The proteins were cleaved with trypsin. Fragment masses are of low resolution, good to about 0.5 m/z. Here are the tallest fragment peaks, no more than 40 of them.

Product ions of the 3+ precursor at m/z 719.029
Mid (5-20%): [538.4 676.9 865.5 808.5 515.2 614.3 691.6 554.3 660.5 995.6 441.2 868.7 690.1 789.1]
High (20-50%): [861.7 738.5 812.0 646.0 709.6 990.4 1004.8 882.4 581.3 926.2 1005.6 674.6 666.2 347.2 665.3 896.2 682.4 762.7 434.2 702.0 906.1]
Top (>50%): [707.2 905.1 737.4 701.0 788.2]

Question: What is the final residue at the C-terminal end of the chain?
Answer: Lysine, K.

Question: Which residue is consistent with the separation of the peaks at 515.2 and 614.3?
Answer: gap=99.1; residue=valine (V); residue mass=99.1

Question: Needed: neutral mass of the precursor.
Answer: 2154.065 Da, where the mass equals 3 times (m/z − 1.00728).

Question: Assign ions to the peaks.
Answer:
347.2: y3 +EAK
434.2: y4 +S
581.3: y5 +F
737.4: y7 +GV
808.5: y8 +A
865.5: y9 +G
690.1: y15^2+
515.2: b6
614.3: b7 +V
538.4: b11^2+
646.0: b14^2+ +GGT
674.6: b15^2+ +G
788.2: b18^2+ +AGV
861.7: b19^2+ +F
905.1: b20^2+ +S
1004.8: b22^2+ +EA
665.3: b15-H2O^2+
701.0: b16-H2O^2+

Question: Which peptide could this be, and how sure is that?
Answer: ASGADIVYQVAGGTGAGVFSEAK
Estimated probability: 0.99
Not ruled out: n/a

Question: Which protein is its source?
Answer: BMP family ABC transporter substrate-binding protein (tmpC_1, A0A075N4B9, Streptococcus agalactiae), residues 218 to 240 (other genes whose proteins hold it: 1).

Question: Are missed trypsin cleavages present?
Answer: None were missed.